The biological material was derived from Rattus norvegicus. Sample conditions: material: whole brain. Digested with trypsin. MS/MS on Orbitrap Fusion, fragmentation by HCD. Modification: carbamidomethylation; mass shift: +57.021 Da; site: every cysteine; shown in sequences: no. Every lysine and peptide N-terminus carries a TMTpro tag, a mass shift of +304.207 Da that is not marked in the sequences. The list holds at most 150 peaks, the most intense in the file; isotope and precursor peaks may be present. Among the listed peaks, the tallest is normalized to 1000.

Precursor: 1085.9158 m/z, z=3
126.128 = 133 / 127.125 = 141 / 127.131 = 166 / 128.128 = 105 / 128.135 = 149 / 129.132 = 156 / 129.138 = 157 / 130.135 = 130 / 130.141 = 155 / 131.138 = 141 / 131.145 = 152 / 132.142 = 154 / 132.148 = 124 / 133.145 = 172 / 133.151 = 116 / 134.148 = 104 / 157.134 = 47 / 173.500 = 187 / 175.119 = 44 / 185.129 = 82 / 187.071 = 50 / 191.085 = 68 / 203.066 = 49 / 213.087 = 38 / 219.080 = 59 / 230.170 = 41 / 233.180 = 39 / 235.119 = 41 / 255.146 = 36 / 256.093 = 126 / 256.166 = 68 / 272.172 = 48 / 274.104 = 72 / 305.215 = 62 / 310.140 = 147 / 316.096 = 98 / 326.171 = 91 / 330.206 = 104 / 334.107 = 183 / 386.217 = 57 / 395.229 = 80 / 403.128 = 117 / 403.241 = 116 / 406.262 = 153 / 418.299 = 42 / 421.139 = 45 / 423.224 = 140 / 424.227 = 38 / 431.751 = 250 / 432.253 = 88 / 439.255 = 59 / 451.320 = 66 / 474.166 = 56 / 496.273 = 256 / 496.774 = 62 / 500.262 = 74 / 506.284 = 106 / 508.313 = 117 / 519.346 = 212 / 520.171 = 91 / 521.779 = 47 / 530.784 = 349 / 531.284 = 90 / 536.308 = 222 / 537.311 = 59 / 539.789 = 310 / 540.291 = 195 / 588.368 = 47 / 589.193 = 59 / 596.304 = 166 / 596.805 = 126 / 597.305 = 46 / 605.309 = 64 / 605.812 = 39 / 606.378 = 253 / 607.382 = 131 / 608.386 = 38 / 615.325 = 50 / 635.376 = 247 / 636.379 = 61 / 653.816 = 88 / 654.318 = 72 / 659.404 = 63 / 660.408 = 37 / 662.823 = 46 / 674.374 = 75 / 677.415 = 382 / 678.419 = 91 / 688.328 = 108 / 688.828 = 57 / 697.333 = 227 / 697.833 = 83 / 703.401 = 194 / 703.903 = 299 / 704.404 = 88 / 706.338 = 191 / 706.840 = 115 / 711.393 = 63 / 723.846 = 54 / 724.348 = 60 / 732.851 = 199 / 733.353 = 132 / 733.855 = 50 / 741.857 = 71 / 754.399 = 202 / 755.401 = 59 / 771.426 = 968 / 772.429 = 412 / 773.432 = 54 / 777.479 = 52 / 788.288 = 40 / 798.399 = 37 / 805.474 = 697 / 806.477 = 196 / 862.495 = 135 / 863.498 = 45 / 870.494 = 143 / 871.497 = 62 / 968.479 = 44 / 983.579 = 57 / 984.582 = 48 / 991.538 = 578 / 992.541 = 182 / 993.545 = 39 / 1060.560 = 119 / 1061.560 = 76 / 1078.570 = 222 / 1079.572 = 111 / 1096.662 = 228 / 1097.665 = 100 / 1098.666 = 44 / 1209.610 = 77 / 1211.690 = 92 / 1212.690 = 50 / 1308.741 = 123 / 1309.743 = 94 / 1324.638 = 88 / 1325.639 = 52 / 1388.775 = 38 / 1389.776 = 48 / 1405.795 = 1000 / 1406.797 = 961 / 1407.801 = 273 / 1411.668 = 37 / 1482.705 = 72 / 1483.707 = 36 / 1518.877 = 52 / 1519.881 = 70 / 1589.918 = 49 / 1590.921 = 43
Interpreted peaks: 175.119 (y1 +R); 272.172 (y2 +P); 506.284 (y4 +PH); 674.374 (y6 +PA); 771.426 (y7 +P); 386.217 (y7++); 870.494 (y8 +V); 983.579 (y9 +L); 1096.662 (y10 +L); 1211.690 (y11 +D); 1308.741 (y12 +P); 1405.795 (y13 +P); 703.401 (y13++); 1518.877 (y14 +I); 1589.918 (y15 +A); 406.262 (b1 +T); 519.346 (b2 +L); 606.378 (b3 +S); 677.415 (b4 +A); 805.474 (b5 +Q); 862.495 (b6 +G); 991.538 (b7 +E); 1078.570 (b8 +S); 1209.610 (b9 +M); 1324.638 (b10 +D); 1411.668 (b11 +S); 1482.705 (b12 +A); 255.146 (y2-NH3); 754.399 (y7-NH3); 1388.775 (y13-NH3); 588.368 (b3-H2O); 659.404 (b4-H2O); 1060.560 (b8-H2O); 777.479 (a5); 157.134 (int AL-CO); 185.129 (int AL); 187.071 (int GE); 191.085 (int SM-CO); 203.066 (int DS); 213.087 (int PD); 219.080 (int SM); 235.119 (int PH); 256.093 (int GES-H2O); 256.166 (int ALA); 274.104 (int GES); 310.140 (int PPD); 316.096 (int SMD-H2O); 326.171 (int PDL); 334.107 (int SMD); 421.139 (int SMDS); 423.224 (int IPPD); 439.255 (int PDLL); 500.262 (int PPAPH); 536.308 (int PPDLL); 635.376 (int PPDLLV); 305.215 (tag ion); 126.128 (reporter ion); 127.125 (reporter ion); 127.131 (reporter ion); 128.128 (reporter ion); 128.135 (reporter ion); 129.132 (reporter ion); 129.138 (reporter ion); 130.135 (reporter ion); 130.141 (reporter ion); 131.138 (reporter ion); 131.145 (reporter ion); 132.142 (reporter ion); 132.148 (reporter ion); 133.145 (reporter ion); 133.151 (reporter ion); 134.148 (reporter ion); 424.227 (int IPPD isotope); 537.311 (int PPDLL isotope); 607.382 (b3 isotope); 608.386 (b3 2nd isotope); 636.379 (int PPDLLV isotope); 660.408 (b4-H2O isotope); 678.419 (b4 isotope); 703.903 (y13++ isotope); 704.404 (y13++ 2nd isotope); 755.401 (y7-NH3 isotope); 772.429 (y7 isotope); 773.432 (y7 2nd isotope); 806.477 (b5 isotope); 863.498 (b6 isotope); 871.497 (y8 isotope); 984.582 (y9 isotope); 992.541 (b7 isotope); 993.545 (b7 2nd isotope); 1061.560 (b8-H2O isotope); 1079.572 (b8 isotope); 1097.665 (y10 isotope); 1098.666 (y10 2nd isotope); 1212.690 (y11 isotope); 1309.743 (y12 isotope); 1325.639 (b10 isotope); 1389.776 (y13-NH3 isotope); 1406.797 (y13 isotope); 1407.801 (y13 2nd isotope); 1483.707 (b12 isotope); 1519.881 (y14 isotope); 1590.921 (y15 isotope)
Potential peptides:
#1 TLSAQGESMDSALAAIPPDLLVPPAPHPR (prob. 0.99)
Modifications: only the fixed ones | Theoretical neutral mass: 3254.7294 Da | Share of listed intensity explained: 75% | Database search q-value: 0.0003 | Measured neutral mass: 3254.726 Da | Stretches of unproven order: L13-A14, P24-A25, P26-H27